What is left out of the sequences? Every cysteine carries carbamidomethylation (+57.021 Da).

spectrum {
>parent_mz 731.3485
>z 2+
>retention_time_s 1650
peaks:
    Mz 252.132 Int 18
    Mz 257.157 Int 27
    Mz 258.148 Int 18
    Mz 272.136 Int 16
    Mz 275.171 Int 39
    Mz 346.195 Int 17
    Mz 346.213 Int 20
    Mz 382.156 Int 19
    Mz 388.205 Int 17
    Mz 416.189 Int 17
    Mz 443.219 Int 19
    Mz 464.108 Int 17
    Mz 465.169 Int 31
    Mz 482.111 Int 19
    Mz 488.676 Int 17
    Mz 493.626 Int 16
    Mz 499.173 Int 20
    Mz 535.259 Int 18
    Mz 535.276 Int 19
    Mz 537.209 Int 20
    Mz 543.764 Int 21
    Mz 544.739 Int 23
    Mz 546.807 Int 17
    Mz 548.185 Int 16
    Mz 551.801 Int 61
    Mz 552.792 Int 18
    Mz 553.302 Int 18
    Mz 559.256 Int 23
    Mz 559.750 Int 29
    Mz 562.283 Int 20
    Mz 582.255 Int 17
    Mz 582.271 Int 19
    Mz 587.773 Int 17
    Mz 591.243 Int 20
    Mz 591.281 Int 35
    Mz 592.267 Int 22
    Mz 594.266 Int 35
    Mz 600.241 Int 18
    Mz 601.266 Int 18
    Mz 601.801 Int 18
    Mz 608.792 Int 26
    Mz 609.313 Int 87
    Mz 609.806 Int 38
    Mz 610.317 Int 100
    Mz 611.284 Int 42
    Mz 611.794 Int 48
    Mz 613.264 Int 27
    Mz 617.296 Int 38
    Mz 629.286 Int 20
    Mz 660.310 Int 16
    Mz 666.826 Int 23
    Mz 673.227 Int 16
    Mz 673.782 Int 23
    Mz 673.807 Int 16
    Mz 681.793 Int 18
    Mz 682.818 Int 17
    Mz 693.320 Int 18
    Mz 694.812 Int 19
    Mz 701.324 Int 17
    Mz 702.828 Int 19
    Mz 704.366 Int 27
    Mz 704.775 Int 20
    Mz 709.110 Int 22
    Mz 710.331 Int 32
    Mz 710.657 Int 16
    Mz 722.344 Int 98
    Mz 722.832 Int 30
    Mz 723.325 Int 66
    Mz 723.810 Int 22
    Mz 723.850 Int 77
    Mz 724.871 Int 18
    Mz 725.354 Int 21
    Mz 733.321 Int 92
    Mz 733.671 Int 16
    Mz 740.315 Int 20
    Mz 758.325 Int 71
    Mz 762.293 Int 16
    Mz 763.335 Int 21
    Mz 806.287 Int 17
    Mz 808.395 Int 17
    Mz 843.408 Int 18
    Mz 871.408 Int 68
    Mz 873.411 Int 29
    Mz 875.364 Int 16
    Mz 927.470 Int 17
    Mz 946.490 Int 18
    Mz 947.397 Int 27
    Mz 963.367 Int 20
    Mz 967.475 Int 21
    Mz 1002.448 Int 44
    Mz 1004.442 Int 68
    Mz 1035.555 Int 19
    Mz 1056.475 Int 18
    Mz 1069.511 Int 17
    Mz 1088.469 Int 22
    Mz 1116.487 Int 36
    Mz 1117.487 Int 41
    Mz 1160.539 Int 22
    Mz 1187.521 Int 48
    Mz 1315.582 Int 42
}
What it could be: {"EDDRIELMNAQK": "very high"}
Modified residues: none
Formula: C59H100N18O23S
Monoisotopic mass: 1460.6929 Da
Precursor error: -7.2 ppm
Matched intensity: 33%
Bond coverage: 11 of 11
Neutral mass: 1460.682 Da
Identified fragments: 257.157 [y2-18] | 275.171 [y2] | 443.219 [y4-17] | 499.173 [b4-17] | 551.801 [y9^2] | 591.281 [y5] | 594.266 [b10^2] | 609.313 [y10^2] | 629.286 [b5] | 666.826 [y11^2] | 704.366 [y6] | 722.344 [precursor-18^2] | 722.832 [precursor-17^2] | 740.315 [b6-18] | 758.325 [b6] | 843.408 [a7] | 871.408 [b7] | 946.490 [y8] | 1002.448 [b8] | 1116.487 [b9] | 1117.487 [b9 iso1] | 1187.521 [b10] | 1315.582 [b11]

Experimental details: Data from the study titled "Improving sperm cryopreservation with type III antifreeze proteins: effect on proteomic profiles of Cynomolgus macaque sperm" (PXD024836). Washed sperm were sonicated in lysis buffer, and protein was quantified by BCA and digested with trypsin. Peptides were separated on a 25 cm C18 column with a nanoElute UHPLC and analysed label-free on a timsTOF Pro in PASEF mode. Sample conditions: organism: Macaca fascicularis; material: sperm. The protease here was trypsin. Instrument of acquisition: timsTOF Pro.